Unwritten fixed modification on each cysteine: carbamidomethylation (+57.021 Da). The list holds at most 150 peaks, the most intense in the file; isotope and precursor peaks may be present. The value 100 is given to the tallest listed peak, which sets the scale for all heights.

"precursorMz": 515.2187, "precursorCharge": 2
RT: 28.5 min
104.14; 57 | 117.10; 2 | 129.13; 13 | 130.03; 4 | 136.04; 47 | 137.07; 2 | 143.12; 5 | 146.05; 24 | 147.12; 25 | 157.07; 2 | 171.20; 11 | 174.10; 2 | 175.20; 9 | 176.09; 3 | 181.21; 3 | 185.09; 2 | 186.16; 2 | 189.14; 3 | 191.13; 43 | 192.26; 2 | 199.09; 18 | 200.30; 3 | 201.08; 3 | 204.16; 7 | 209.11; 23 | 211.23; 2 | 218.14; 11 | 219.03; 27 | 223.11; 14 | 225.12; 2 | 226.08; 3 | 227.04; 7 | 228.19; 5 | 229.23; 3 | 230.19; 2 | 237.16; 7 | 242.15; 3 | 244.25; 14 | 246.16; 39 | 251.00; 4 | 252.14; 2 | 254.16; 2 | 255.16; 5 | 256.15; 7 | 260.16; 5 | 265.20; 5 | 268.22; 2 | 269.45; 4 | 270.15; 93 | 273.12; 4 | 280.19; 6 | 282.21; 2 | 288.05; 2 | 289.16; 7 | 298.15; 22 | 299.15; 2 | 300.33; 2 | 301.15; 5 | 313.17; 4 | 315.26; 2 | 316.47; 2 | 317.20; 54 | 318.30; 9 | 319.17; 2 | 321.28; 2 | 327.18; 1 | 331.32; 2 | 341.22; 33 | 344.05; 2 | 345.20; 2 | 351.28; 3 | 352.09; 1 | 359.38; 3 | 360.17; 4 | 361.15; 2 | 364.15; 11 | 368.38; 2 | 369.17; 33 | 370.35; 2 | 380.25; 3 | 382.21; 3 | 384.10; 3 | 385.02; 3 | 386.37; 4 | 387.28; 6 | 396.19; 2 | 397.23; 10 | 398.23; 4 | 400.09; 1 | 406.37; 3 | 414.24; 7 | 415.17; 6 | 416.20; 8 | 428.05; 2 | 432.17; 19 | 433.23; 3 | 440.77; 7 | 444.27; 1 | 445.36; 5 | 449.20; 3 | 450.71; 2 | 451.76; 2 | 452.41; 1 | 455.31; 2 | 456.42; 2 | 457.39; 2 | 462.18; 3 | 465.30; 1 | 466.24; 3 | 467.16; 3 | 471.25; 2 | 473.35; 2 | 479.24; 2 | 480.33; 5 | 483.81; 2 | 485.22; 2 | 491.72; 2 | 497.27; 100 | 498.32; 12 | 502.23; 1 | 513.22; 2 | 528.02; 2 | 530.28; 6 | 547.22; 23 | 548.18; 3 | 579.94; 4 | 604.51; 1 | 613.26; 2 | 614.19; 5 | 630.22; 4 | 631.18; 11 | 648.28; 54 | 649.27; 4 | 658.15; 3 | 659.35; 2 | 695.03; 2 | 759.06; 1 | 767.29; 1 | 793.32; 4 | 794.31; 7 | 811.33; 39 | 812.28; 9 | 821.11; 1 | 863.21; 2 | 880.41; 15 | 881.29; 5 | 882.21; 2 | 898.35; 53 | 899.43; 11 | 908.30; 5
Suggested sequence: MSYTDNNGK
ID confidence: very strong
Mods: none; Calculated monoisotopic mass: 1028.4233 Da; Share of listed intensity explained: 33%; Precursor neutral mass: 1028.423 Da; Stretches of unproven order: none
Fragment annotation: [(129.13, "y1-H2O"), (136.04, "imm(Y)"), (147.12, "y1"), (191.13, "a2"), (201.08, "b2-H2O"), (204.16, "y2"), (219.03, "b2"), (301.15, "y3-NH3"), (364.15, "b3-H2O"), (382.21, "b3"), (397.23, "y7-H2O++"), (432.17, "y4"), (433.23, "y4 isotope"), (547.22, "y5"), (548.18, "y5 isotope"), (630.22, "y6-H2O"), (631.18, "y6-NH3"), (648.28, "y6"), (649.27, "y6 isotope"), (793.32, "y7-H2O"), (794.31, "y7-NH3"), (811.33, "y7"), (812.28, "y7 isotope"), (880.41, "y8-H2O"), (898.35, "y8"), (899.43, "y8 isotope")]

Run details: Origin (species): Salmonella phage SPN3US. Sample conditions: material: cells; medium: M9CA medium with glucose. The proteins underwent trypsin digestion. Acquisition instrument: Orbitrap Fusion Lumos. The fragment scans are low resolution (about ±0.5 m/z).